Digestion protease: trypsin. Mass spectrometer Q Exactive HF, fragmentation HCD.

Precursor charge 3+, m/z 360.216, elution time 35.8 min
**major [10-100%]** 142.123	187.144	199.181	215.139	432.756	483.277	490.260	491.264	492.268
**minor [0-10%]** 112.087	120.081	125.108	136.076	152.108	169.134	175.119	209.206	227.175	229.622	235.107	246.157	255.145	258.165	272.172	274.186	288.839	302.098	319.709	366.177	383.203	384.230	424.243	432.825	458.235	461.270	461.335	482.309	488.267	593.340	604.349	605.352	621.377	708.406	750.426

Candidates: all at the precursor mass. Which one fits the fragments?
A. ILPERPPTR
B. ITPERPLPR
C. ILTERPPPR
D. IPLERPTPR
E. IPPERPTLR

Answer: B

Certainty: secure
Marked peaks: 432.76 [y7++], 187.14 [a2], 483.28 [y8++], 215.14 [b2], 482.31 [y4], 288.84 [y7+++], 175.12 [y1], 424.24 [y7-NH3++], 319.71 [y5++], 384.23 [y6++], 383.20 [internal PER], 255.15 [y2-NH3], 593.34 [internal PERPL], 750.43 [y6-NH3], 272.17 [y2], 112.09 [Imm-R-NH3], 621.38 [y5-NH3]